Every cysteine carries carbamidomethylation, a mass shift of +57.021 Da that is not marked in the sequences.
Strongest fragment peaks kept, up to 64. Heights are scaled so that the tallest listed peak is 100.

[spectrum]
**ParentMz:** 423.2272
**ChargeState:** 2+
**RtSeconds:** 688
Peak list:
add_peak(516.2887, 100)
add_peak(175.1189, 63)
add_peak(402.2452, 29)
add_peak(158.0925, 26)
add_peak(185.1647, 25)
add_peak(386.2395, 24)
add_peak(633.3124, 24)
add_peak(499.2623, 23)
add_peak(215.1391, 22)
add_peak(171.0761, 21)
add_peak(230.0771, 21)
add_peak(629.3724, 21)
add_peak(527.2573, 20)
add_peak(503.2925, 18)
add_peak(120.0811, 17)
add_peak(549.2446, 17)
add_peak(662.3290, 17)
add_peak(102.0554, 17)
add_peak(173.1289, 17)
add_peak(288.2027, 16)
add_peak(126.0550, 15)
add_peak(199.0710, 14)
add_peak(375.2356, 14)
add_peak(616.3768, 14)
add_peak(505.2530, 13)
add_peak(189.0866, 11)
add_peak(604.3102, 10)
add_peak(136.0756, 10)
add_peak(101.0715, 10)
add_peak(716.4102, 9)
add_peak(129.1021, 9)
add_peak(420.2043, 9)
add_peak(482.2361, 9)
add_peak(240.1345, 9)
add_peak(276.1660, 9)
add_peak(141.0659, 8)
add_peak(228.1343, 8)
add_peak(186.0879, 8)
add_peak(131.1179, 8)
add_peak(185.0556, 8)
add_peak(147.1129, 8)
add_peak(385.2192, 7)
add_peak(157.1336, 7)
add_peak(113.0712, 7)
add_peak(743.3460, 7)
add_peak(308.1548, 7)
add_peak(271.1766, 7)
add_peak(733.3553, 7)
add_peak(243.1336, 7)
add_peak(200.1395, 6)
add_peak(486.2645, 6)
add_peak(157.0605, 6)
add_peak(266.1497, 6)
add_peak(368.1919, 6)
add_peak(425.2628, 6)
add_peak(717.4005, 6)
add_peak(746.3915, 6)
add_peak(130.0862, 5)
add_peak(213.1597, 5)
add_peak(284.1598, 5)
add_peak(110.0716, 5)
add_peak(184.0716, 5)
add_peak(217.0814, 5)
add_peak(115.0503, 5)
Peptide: ESINNLR (prob. 99%)
Monoisotopic mass: 844.4403 Da | Mass error: -0.5 ppm | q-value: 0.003 | From protein: Outer dynein arm protein 1 (ODA1, A8JF70) | Residues: 158-164 | Measured neutral mass: 844.440 Da | Order not fixed by the main ion series: none
Peak annotations:
a1 102.0554
y1-NH3 158.0925
y1 175.1189
a2 189.0866
b2-H2O 199.0710
b2 217.0814
y2-NH3 271.1766
y2 288.2027
y3-NH3 385.2192
y3 402.2452
y4-NH3 499.2623
y4 516.2887
y5 629.3724
y6 716.4102

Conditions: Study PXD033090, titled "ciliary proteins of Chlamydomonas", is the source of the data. The sample originates from Chlamydomonas reinhardtii. Sample details: strain: 21gr (CC-1690, mt+); genotype: wild type; material: cilia. Digested with trypsin. Instrument and fragmentation method: Q Exactive HF, HCD.